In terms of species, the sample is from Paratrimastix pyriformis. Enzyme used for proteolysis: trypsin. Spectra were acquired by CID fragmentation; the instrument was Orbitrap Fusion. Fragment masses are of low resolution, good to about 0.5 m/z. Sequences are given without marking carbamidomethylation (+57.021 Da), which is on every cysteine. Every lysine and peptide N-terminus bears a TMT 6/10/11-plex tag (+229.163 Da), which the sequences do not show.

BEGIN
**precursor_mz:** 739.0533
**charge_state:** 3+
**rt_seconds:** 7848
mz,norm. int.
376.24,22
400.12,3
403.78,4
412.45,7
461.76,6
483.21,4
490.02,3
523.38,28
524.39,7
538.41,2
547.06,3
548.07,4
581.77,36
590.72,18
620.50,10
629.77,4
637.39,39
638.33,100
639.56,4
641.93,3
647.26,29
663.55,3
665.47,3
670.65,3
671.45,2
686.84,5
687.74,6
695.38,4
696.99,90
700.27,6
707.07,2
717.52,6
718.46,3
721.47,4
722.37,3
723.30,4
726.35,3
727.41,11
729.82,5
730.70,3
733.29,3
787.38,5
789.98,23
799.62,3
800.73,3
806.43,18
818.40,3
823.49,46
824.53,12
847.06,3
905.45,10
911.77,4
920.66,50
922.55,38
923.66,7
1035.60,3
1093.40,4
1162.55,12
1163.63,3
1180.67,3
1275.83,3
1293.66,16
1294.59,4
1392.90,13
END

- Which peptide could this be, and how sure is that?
  NEFSEEQSIVWNFK
How sure: confident

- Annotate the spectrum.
  376.24: y1, 461.76: y5^2, 523.38: y2, 524.39: y2 isotope, 581.77: b8-H2O^2, 590.72: b8^2, 620.50: b3 or y3-NH3, 637.39: y3, 638.33: b9-H2O^2, 647.26: b9^2, 696.99: b10^2, 806.43: y4-NH3, 818.40: b5-H2O, 823.49: y4, 824.53: y4 isotope, 847.06: b12^2, 905.45: y5-NH3, 920.66: b13^2, 922.55: y5, 923.66: y5 isotope, 1035.60: y6, 1162.55: b8-H2O, 1163.63: b8-H2O isotope, 1180.67: b8, 1293.66: b9, 1294.59: b9 isotope, 1392.90: b10

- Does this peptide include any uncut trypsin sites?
  No missed cleavages.